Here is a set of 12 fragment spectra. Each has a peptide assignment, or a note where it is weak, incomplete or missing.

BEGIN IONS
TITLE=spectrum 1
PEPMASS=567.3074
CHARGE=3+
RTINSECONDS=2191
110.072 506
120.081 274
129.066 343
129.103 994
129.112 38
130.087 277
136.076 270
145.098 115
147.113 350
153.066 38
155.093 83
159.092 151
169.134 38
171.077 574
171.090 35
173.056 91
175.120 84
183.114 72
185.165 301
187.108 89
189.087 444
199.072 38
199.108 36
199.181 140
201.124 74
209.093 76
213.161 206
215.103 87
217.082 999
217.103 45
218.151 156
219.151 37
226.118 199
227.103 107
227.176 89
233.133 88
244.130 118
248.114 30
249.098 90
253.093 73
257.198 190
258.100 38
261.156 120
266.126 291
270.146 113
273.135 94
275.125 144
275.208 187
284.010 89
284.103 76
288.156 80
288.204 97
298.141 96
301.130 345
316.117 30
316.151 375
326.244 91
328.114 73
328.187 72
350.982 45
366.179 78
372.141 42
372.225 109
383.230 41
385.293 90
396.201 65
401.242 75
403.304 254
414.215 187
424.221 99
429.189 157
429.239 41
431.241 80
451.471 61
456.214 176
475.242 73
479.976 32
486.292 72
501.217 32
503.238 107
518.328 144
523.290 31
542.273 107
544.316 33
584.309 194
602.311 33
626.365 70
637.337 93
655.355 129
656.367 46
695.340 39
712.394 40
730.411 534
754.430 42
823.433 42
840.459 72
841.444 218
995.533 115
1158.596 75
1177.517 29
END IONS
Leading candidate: TDVILYHQPDDKKK, probability 0.99
Elemental formula: C76H122N20O24
Mass error: +3.7 ppm
Intensity explained: 53%
Cleavages seen: 10 of 13
Protein: Heterogeneous nuclear ribonucleoprotein Q (SYNCRIP, O60506)
Species: Homo sapiens
Peak annotations: 147.11 y1+ | 275.21 y2+ | 403.30 y3+ | 518.33 y4+ | 730.41 y6+ | 995.53 y8+ | 1158.60 y9+ | 217.08 b2+ | 316.15 b3+ | 429.24 b4+ | 129.10 y1-H2O+ | 130.09 y1-NH3+ | 257.20 y2-H2O+ | 385.29 y3-H2O+ | 712.39 y6-H2O+ | 840.46 y7-H2O+ | 841.44 y7-NH3+ | 199.07 b2-H2O+ | 298.14 b3-H2O+ | 189.09 a2+ | 288.16 a3+ | 401.24 a4+ | 326.24 int. VIL | 328.11 int. PDD | 328.19 int. DVI | 372.23 int. DKK | 414.22 int. LYH | 429.19 int. YHQ | 456.21 int. PDDK | 542.27 int. LYHQ | 584.31 int. PDDKK | 110.07 imm. H | 136.08 imm. Y

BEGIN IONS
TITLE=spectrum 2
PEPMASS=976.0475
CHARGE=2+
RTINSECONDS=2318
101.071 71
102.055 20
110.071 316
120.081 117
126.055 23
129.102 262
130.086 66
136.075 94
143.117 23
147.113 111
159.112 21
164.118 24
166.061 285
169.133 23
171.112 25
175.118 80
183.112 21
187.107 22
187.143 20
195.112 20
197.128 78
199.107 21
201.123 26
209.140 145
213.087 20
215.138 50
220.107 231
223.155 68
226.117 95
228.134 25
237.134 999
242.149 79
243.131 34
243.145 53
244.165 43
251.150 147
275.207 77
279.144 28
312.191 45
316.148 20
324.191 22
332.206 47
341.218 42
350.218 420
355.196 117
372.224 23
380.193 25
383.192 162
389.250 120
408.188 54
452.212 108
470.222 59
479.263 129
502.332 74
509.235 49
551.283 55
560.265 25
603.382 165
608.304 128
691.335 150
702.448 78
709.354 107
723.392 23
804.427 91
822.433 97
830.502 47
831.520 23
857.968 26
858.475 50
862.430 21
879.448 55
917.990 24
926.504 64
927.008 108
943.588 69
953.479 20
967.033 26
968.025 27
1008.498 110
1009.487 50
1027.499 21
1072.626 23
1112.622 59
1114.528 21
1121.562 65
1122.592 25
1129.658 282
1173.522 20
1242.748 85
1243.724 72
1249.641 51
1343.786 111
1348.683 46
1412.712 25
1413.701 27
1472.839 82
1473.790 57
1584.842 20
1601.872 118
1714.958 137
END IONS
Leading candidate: VHLEETIGEIQVTLNKK, probability 0.99
Elemental formula: C86H147N23O28
Mass error: +1.0 ppm
Intensity explained: 70%
Cleavages seen: 16 of 16
Protein: Golgin subfamily B member 1 (GOLGB1, Q14789)
Species: Homo sapiens
Peak annotations: 147.11 y1+ | 275.21 y2+ | 389.25 y3+ | 502.33 y4+ | 603.38 y5+ | 702.45 y6+ | 830.50 y7+ | 943.59 y8+ | 1072.63 y9+ | 1129.66 y10+ | 1242.75 y11+ | 1343.79 y12+ | 1472.84 y13+ | 1601.87 y14+ | 1714.96 y15+ | 926.50 y16++ | 237.13 b2+ | 350.22 b3+ | 479.26 b4+ | 608.30 b5+ | 709.35 b6+ | 822.43 b7+ | 879.45 b8+ | 1008.50 b9+ | 1249.64 b11+ | 129.10 y1-H2O+ | 130.09 y1-NH3+ | 372.22 y3-NH3+ | 1112.62 y10-NH3+ | 1584.84 y14-NH3+ | 917.99 y16-NH3++ | 332.21 b3-H2O+ | 691.34 b6-H2O+ | 804.43 b7-H2O+ | 209.14 a2+ | 967.03 parent-H2O++ | 143.12 int. IG-CO | 171.11 int. IG | 183.11 int. VT-H2O | 187.14 int. TI-CO | 197.13 int. TI-H2O | 201.12 int. VT | 215.14 int. TI | 223.16 int. HL-CO | 228.13 int. QV | 242.15 int. IQ | 243.15 int. NK | 251.15 int. HL | 341.22 int. IQV | 380.19 int. HLE | 509.24 int. HLEE | 101.07 imm. Q | 102.06 imm. E | 110.07 imm. H | 927.01 y16++ M+1

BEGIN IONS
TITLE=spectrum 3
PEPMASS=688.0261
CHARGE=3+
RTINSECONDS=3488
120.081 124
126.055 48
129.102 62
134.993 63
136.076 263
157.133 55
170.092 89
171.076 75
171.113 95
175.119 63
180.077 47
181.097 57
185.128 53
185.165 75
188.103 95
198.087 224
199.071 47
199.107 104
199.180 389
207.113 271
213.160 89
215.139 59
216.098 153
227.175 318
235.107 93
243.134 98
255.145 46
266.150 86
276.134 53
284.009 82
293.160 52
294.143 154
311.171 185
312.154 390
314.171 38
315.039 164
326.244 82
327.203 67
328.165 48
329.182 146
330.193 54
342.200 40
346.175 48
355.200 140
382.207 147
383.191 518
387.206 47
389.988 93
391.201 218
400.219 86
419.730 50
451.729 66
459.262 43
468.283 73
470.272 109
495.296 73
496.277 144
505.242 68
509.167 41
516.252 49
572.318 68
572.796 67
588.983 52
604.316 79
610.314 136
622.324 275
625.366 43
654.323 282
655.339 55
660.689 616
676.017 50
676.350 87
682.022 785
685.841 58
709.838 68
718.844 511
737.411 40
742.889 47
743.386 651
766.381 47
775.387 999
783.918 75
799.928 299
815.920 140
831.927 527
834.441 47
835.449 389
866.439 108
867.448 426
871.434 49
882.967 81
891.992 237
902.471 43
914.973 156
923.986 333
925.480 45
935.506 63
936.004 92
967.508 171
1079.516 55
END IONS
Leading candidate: QSLAIIEYLEEM[Oxidation]RPTPR, probability 0.99
Elemental formula: C90H148N24O29S
Mass error: -0.0 ppm
Intensity explained: 68%
Cleavages seen: 13 of 16
Protein: Maleylacetoacetate isomerase (GSTZ1, O43708)
Species: Homo sapiens
Peak annotations: 175.12 y1+ | 470.27 y4+ | 387.21 y6++ | 451.73 y7++ | 516.25 y8++ | 572.80 y9++ | 654.32 y10++ | 718.84 y11++ | 775.39 y12++ | 831.93 y13++ | 867.45 y14++ | 923.99 y15++ | 967.51 y16++ | 216.10 b2+ | 329.18 b3+ | 400.22 b4+ | 255.15 y2-NH3+ | 419.73 y7-CH4SO++ | 622.32 y10-CH4SO++ | 709.84 y11-H2O++ | 743.39 y12-CH4SO++ | 766.38 y12-H2O++ | 799.93 y13-CH4SO++ | 835.45 y14-CH4SO++ | 891.99 y15-CH4SO++ | 935.51 y16-CH4SO++ | 198.09 b2-H2O+ | 199.07 b2-NH3+ | 311.17 b3-H2O+ | 312.15 b3-NH3+ | 382.21 b4-H2O+ | 383.19 b4-NH3+ | 495.30 b5-H2O+ | 496.28 b5-NH3+ | 188.10 a2+ | 682.02 parent-H2O+++ | 157.13 int. LA-CO | 171.11 int. PT-CO | 181.10 int. PT-H2O | 185.13 int. LA | 199.11 int. PT | 199.18 int. II-CO | 215.14 int. IE-CO | 227.18 int. II | 243.13 int. IE | 136.08 imm. Y | 936.00 y16-CH4SO++ M+1

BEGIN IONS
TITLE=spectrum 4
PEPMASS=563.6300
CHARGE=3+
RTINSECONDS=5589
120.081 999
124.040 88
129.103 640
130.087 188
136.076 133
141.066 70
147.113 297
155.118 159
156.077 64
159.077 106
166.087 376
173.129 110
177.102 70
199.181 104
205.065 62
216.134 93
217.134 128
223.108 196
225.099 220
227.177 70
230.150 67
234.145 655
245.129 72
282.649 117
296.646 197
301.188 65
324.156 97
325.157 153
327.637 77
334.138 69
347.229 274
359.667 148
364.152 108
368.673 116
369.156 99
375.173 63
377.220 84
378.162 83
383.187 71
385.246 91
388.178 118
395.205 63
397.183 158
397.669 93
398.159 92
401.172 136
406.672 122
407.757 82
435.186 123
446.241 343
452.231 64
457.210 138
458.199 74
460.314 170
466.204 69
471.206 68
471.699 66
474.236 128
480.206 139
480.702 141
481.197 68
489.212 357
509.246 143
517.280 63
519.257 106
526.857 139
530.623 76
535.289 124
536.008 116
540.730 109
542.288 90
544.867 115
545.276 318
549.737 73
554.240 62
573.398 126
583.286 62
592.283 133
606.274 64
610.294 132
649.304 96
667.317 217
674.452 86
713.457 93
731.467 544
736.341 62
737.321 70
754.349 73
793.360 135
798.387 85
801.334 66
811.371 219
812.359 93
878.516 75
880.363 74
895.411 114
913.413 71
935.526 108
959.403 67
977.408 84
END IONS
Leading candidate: HSLGGGTGSGM[Oxidation]GTLLLSK, probability 0.50; alternatively HSLGGGTGSGM[Oxidation]GTLLISK, probability 0.50
Peak annotations (top candidate): 147.11 y1+ | 234.15 y2+ | 347.23 y3+ | 460.31 y4+ | 573.40 y5+ | 674.45 y6+ | 731.47 y7+ | 935.53 y9+ | 225.10 b2+ | 395.21 b4+ | 509.25 b6+ | 610.29 b7+ | 667.32 b8+ | 754.35 b9+ | 811.37 b10+ | 129.10 y1-H2O+ | 130.09 y1-NH3+ | 216.13 y2-H2O+ | 713.46 y7-H2O+ | 592.28 b7-H2O+ | 296.65 b7-H2O++ | 649.30 b8-H2O+ | 325.16 b8-H2O++ | 736.34 b9-H2O+ | 368.67 b9-H2O++ | 793.36 b10-H2O+ | 397.18 b10-H2O++ | 549.74 b13-H2O++ | 606.27 b14-H2O++ | 385.25 int. GTLL

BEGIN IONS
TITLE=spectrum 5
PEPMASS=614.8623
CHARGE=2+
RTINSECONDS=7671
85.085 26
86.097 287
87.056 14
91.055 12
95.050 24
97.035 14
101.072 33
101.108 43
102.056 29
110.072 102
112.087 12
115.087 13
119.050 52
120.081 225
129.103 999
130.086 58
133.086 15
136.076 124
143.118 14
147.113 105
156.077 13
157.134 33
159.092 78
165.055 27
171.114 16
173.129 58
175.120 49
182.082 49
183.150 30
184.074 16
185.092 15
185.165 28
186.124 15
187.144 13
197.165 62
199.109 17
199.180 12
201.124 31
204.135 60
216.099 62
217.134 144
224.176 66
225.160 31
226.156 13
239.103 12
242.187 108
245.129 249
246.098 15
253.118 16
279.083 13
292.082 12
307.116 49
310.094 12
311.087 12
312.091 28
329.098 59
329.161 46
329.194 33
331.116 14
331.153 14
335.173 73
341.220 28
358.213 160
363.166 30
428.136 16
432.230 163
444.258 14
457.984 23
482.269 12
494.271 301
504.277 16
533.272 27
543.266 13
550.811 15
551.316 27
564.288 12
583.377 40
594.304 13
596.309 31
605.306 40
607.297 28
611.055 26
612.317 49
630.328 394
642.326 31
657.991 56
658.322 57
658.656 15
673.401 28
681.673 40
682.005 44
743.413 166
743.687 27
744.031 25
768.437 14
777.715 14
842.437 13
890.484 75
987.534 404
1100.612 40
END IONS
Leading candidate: KLPFLPTPMGK, probability 0.99
Elemental formula: C59H97N13O13S
Mass error: +4.1 ppm
Intensity explained: 67%
Cleavages seen: 10 of 10
Protein: 2-hydroxyacyl-CoA lyase 1 (HACL1, Q9UJ83)
Species: Homo sapiens
Peak annotations: 147.11 y1+ | 204.14 y2+ | 335.17 y3+ | 432.23 y4+ | 533.27 y5+ | 630.33 y6+ | 743.41 y7+ | 890.48 y8+ | 987.53 y9+ | 494.27 y9++ | 1100.61 y10+ | 550.81 y10++ | 242.19 b2+ | 129.10 y1-H2O+ | 130.09 y1-NH3+ | 186.12 y2-H2O+ | 612.32 y6-H2O+ | 224.18 b2-H2O+ | 225.16 b2-NH3+ | 101.11 a1+ | 171.11 int. PT-CO | 199.11 int. PT | 217.13 int. PF-CO | 245.13 int. PF | 358.21 int. LPF | 86.10 imm. L/I | 120.08 imm. F

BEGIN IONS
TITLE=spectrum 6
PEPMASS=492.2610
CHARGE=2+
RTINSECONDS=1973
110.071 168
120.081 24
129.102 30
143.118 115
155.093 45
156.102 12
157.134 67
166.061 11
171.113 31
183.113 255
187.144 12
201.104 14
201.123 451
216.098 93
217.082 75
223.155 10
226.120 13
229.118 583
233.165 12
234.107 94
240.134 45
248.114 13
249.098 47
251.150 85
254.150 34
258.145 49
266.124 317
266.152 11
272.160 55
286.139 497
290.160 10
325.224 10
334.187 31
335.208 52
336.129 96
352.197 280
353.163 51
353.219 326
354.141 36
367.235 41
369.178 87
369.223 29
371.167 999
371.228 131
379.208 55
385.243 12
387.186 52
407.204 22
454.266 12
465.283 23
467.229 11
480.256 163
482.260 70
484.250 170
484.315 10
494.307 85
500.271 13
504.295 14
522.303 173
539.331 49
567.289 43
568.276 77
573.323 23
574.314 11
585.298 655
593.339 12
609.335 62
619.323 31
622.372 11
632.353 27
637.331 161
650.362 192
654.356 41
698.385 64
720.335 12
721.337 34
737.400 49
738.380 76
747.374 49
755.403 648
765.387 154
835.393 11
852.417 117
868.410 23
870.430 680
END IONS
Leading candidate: IDGITIHQS, probability 0.99
Elemental formula: C42H70N12O15
Mass error: -0.9 ppm
Intensity explained: 72%
Cleavages seen: 7 of 8
Protein: Maleylacetoacetate isomerase (GSTZ1, O43708)
Species: Homo sapiens
Peak annotations: 234.11 y2+ | 371.17 y3+ | 484.25 y4+ | 585.30 y5+ | 698.39 y6+ | 755.40 y7+ | 870.43 y8+ | 229.12 b2+ | 286.14 b3+ | 500.27 b5+ | 216.10 y2-H2O+ | 217.08 y2-NH3+ | 354.14 y3-NH3+ | 467.23 y4-NH3+ | 567.29 y5-H2O+ | 568.28 y5-NH3+ | 738.38 y7-NH3+ | 852.42 y8-H2O+ | 482.26 b5-H2O+ | 201.12 a2+ | 258.15 a3+ | 143.12 int. GI-CO | 171.11 int. GI | 223.16 int. IH-CO | 251.15 int. IH | 254.15 int. GIT-H2O | 266.12 int. HQ | 272.16 int. GIT | 334.19 int. TIH-H2O | 352.20 int. TIH | 379.21 int. IHQ | 385.24 int. GITI | 387.19 int. DGIT | 465.28 int. ITIH | 480.26 int. TIHQ | 110.07 imm. H

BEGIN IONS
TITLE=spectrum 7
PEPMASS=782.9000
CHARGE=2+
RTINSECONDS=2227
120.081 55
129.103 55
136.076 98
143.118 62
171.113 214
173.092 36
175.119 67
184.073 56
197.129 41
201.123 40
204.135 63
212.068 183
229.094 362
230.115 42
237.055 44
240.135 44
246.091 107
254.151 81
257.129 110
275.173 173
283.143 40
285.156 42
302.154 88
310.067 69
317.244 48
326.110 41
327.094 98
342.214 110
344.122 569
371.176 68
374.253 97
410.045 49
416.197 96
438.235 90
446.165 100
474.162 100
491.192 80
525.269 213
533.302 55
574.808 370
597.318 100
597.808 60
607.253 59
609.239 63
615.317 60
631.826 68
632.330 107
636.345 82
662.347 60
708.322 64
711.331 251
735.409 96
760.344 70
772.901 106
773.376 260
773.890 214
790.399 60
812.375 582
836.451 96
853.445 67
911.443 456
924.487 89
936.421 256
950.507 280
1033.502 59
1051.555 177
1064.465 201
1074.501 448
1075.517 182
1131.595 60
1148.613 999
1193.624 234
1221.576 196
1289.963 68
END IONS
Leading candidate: VAMNPTNTVFDAKR via the M+1 peak, probability 0.65; alternatively VAMN[Deamidated]PTNTVFDAKR, probability 0.25
Protein: Heat shock cognate 71 kDa protein (HSPA8, P11142)
Species: Homo sapiens
Peak annotations (top candidate): 175.12 y1+ | 374.25 y3+ | 636.35 y5+ | 735.41 y6+ | 836.45 y7+ | 950.51 y8+ | 1051.56 y9+ | 1148.61 y10+ | 574.81 y10++ | 631.83 y11++ | 171.11 b2+ | 302.15 b3+ | 416.20 b4+ | 1075.52 b10+ | 1131.60 y10-NH3+ | 812.38 b8-NH3+ | 911.44 b9-NH3+ | 143.12 a2+ | 773.89 parent-NH3++ | 201.12 int. TV | 246.09 int. MN | 120.08 imm. F | 632.33 y11++ M+1

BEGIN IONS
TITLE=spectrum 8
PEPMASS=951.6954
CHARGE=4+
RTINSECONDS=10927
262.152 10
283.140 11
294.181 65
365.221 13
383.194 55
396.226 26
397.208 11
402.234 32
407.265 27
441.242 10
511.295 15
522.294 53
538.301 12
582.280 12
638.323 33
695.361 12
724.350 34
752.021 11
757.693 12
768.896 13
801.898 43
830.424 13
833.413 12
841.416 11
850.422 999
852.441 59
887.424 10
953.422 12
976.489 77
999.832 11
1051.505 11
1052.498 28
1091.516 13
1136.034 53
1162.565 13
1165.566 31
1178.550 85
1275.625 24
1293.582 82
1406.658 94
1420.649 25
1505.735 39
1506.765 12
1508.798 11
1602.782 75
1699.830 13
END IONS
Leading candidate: [Carbamyl]-IAVEWESNGQPENNYKTTPPVLDSDGSFFLYSR, probability 0.90
Elemental formula: C170H247N43O57
Mass error: -5.9 ppm
Intensity explained: 75%
Cleavages seen: 11 of 32
Protein: Immunoglobulin heavy constant gamma 4 (IGHG4, P01861)
Species: Homo sapiens
Peak annotations: 262.15 y2+ | 538.30 y4+ | 976.49 y8+ | 1091.52 y9+ | 1178.55 y10+ | 1293.58 y11+ | 1406.66 y12+ | 1505.74 y13+ | 1602.78 y14+ | 801.90 y14++ | 1699.83 y15+ | 850.42 y15++ | 1275.63 y22++ | 841.42 y15-H2O++ | 283.14 int. GQP | 294.18 int. PPV | 397.21 int. TTPP | 407.27 int. PPVL | 522.29 int. PPVLD

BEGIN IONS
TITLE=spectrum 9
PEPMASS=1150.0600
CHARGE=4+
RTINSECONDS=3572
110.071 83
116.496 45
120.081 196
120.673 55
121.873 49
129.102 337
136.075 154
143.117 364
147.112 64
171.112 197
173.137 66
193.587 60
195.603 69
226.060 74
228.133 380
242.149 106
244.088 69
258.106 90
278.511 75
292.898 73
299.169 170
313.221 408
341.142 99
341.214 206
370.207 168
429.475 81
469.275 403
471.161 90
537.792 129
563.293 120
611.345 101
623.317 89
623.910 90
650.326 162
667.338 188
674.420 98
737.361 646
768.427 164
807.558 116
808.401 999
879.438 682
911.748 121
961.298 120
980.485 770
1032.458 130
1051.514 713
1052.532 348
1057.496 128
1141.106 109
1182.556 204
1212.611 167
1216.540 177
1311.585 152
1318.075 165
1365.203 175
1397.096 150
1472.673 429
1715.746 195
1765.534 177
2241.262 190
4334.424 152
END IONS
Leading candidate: [Carbamyl]-SFTTTAEREIVRDIKEKLC[Carbamidomethyl]YVALDFEQEMATAASSSSLEK, probability 0.90
Elemental formula: C197H318N52O70S2
Mass error: -5.5 ppm
Intensity explained: 49%
Cleavages seen: 12 of 39
Peak annotations: 147.11 y1+ | 563.29 y5+ | 650.33 y6+ | 737.36 y7+ | 808.40 y8+ | 879.44 y9+ | 980.49 y10+ | 1051.51 y11+ | 1182.56 y12+ | 1311.59 y13+ | 1715.75 y16+ | 1057.50 y20++ | 129.10 y1-H2O+ | 143.12 int. VA-CO | 171.11 int. VA | 258.11 int. EQ | 120.08 imm. F | 136.08 imm. Y

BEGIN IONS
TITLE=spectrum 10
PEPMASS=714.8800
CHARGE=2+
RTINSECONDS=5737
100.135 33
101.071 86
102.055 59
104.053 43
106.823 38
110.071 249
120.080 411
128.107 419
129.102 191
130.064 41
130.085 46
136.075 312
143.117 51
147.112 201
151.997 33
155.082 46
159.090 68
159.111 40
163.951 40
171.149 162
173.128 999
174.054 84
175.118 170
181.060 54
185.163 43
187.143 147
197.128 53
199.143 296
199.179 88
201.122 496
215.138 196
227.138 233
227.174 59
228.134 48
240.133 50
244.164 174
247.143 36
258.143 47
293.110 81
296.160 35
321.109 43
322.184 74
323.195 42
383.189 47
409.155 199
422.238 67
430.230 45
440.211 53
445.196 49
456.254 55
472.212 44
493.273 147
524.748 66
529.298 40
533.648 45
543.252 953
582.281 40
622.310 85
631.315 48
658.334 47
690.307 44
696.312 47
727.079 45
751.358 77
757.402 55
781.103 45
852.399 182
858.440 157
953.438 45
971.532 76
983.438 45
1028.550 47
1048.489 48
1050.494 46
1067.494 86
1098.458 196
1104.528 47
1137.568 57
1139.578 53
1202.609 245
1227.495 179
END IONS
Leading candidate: [Acetyl]-IASSGLTVEVDAPK, probability 0.99
Elemental formula: C62H105N15O23
Mass error: -3.7 ppm
Intensity explained: 26%
Cleavages seen: 10 of 13
Protein: Keratin, type I cytoskeletal 18 (KRT18, P05783)
Species: Homo sapiens
Peak annotations: 147.11 y1+ | 244.16 y2+ | 430.23 y4+ | 529.30 y5+ | 658.33 y6+ | 757.40 y7+ | 858.44 y8+ | 971.53 y9+ | 1028.55 y10+ | 1202.61 y12+ | 227.14 b2+ | 129.10 y1-H2O+ | 130.09 y1-NH3+ | 296.16 b3-H2O+ | 383.19 b4-H2O+ | 440.21 b5-H2O+ | 128.11 a1+ | 199.14 a2+ | 240.13 int. SGL-H2O | 258.14 int. SGL | 102.06 imm. E

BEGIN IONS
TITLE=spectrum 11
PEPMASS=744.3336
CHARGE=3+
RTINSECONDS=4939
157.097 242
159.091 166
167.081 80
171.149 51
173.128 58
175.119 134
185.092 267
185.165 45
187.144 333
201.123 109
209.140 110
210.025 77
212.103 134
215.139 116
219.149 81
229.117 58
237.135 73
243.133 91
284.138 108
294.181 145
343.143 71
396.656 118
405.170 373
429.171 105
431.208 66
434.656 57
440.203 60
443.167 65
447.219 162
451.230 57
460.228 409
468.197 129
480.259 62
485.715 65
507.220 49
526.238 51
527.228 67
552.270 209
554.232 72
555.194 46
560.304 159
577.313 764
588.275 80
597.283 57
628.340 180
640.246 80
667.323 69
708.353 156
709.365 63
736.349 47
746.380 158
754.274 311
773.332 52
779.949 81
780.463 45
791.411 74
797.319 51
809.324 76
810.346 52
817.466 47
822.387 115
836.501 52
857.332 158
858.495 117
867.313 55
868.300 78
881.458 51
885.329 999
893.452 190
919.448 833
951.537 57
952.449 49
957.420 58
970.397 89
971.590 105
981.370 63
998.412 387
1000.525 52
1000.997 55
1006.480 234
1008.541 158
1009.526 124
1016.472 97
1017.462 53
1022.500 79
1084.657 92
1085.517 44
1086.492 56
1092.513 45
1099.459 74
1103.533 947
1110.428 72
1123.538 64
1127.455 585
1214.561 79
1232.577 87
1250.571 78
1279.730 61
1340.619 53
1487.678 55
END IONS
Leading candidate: SGWHGDNMLEPSPNMPWFK via the M+1 peak, probability 0.90
Elemental formula: C101H140N26O28S2
Intensity explained: 58%
Cleavages seen: 11 of 18
Protein: Elongation factor 1-alpha 2 (EEF1A2, Q05639)
Species: Homo sapiens
Peak annotations: 294.18 y2+ | 480.26 y3+ | 577.31 y4+ | 708.35 y5+ | 919.45 y7+ | 460.23 y7++ | 1006.48 y8+ | 1103.53 y9+ | 552.27 y9++ | 1232.58 y10+ | 468.20 b4+ | 640.25 b6+ | 885.33 b8+ | 443.17 b8++ | 998.41 b9+ | 1127.46 b10+ | 1085.52 y9-H2O+ | 1214.56 y10-H2O+ | 867.31 b8-H2O+ | 868.30 b8-NH3+ | 434.66 b8-NH3++ | 1110.43 b10-NH3+ | 440.20 a4+ | 857.33 a8+ | 1099.46 a10+ | 157.10 int. PS-CO | 167.08 int. PS-H2O | 185.09 int. PS | 212.10 int. PN | 215.14 int. LE-CO | 243.13 int. LE | 284.14 int. PW | 343.14 int. PNM | 431.21 int. PWF | 527.23 int. PSPNM | 159.09 imm. W

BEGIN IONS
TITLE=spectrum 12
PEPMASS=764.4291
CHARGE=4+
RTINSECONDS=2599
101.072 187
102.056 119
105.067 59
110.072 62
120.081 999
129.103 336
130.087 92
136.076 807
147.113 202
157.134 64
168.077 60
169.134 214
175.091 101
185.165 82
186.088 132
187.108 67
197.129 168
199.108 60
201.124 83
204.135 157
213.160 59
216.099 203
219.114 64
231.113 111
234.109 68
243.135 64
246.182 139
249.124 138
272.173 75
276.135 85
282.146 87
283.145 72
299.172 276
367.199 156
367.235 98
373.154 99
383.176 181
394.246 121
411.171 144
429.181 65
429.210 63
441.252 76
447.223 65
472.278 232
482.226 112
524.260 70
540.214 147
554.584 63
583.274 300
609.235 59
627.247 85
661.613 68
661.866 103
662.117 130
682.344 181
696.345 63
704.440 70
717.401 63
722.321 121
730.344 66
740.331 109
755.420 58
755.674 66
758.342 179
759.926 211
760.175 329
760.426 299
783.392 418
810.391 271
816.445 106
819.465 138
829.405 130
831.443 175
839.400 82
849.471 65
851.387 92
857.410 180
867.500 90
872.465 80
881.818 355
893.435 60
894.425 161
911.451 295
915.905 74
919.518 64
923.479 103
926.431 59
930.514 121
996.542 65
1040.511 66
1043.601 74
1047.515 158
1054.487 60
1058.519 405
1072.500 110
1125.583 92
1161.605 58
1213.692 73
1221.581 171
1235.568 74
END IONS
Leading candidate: QGLLPVLESFKVSFLSALEEYTKKLNT, probability 0.90
Elemental formula: C142H228N32O42
Mass error: +6.0 ppm
Intensity explained: 35%
Cleavages seen: 12 of 26
Protein: Apolipoprotein A-I (APOA1, P02647)
Species: Homo sapiens
Peak annotations: 234.11 y2+ | 704.44 y6+ | 867.50 y7+ | 996.54 y8+ | 1125.58 y9+ | 755.42 y13++ | 872.47 y15++ | 816.45 y21+++ | 849.47 y22+++ | 881.82 y23+++ | 919.52 y24+++ | 186.09 b2+ | 299.17 b3+ | 102.06 y1-H2O+ | 216.10 y2-H2O+ | 168.08 b2-H2O+ | 282.15 b3-NH3+ | 394.25 b4-H2O+ | 101.07 a1+ | 759.93 parent-H2O++++ | 760.18 parent-NH3++++ | 120.08 imm. F | 136.08 imm. Y | 760.43 parent-NH3++++ M+1

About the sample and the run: The sample was obtained from Homo sapiens. Fragmentation mode: HCD.